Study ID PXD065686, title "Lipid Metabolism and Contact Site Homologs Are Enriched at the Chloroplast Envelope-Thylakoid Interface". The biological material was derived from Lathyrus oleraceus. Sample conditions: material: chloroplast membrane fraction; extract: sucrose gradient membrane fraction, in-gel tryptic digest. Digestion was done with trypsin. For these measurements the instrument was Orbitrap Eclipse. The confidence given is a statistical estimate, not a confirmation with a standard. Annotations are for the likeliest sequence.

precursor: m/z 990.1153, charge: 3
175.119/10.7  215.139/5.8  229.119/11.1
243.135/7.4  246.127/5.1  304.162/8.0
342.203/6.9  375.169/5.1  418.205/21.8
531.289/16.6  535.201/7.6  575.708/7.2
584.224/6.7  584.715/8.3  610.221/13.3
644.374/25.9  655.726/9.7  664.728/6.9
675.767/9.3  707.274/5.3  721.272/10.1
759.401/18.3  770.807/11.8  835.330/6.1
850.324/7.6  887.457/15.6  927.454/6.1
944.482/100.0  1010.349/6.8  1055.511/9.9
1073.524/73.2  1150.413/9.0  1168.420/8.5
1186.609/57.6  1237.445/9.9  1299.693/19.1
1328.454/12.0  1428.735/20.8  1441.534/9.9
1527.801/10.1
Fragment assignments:
y8+ 944.482
y9+ 1073.524
y10+ 1186.609
y5+ 644.374
y3+ 418.205
y12+ 1428.735
y11+ 1299.693
y6+ 759.401
y4+ 531.289
y7+ 887.457
b13+ 1328.454
int VE 229.119
y1+ 175.119
y13+ 1527.801
y9-H2O+ 1055.511
b14+ 1441.534
b12-H2O+ 1150.413
b12+ 1168.420
y2+ 304.162
b4+ 535.201
b9+ 850.324
int EI 243.135
int IVE 342.203
b10+ 1010.349
y8-NH3+ 927.454
int EI-CO 215.139
b3+ 375.169
Peptide call: LM[Oxidation]NC[Carbamidomethyl]GGGGSC[Carbamidomethyl]GTC[Carbamidomethyl]IVEIIEGQDLLNER
Confidence: near certain, 99%
Modifications: oxidation on M2, carbamidomethylation on C4, carbamidomethylation on C10 and carbamidomethylation on C13
Chemical formula: C118H198N36O45S4
Matched intensity: 82%
Backbone bonds with an ion: 19 of 26
Protein's organism: Pisum sativum
Observed mass: 2967.324 Da